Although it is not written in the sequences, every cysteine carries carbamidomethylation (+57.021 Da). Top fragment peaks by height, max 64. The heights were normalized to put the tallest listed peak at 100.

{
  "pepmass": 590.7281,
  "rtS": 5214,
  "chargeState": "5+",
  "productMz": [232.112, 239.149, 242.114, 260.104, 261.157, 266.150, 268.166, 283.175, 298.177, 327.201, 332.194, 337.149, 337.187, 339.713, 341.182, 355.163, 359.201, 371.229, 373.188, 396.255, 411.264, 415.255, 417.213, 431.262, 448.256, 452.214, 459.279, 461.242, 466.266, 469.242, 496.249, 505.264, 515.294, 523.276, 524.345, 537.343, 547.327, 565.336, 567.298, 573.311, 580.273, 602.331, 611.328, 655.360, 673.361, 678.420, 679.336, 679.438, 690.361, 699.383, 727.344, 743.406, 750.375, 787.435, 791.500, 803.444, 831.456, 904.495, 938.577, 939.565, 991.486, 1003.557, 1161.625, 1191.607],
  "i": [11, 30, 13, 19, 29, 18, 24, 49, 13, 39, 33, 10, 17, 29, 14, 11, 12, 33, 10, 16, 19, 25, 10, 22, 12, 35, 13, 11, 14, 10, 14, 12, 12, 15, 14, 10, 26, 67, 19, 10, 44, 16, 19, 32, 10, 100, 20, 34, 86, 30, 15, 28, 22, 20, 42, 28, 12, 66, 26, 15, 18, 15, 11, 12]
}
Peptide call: PVAPTVLIFPPAADQVATGTVTIVCVANK
Est. probability: 99%
Could also be: none
Mods: only the fixed ones
Theoretical neutral mass: 2948.6045 Da
Intensity explained: 54%
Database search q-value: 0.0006
Observed mass: 2948.604 Da
Peptide ends: one end was not made by the enzyme
Residues the ladder does not order: P1-A3, P4-T5, P10-T18, G19-T20, V24-C25, N28-K29
Marked peaks: 261.157 (y2), 266.150 (int PPA), 268.166 (b3), 298.177 (int PTV), 332.194 (y3), 337.187 (int PPAA), 355.163 (int PAAD), 373.188 (int IVC), 411.264 (int PTVL), 415.255 (int TVTI), 431.262 (y4), 448.256 (b5-H2O), 452.214 (int PPAAD), 466.266 (b5), 524.345 (int PTVLI), 537.343 (a6), 547.327 (b6-H2O), 565.336 (b6), 580.273 (int PPAADQ), 678.420 (b7), 690.361 (y6), 791.500 (b8), 803.444 (y7), 904.495 (y8), 938.577 (b9), 1003.557 (y9), 1161.625 (y11)

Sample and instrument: Taxonomy: Homo sapiens. Proteins were subjected to digestion with trypsin. Instrument: Q Exactive; fragmentation: HCD.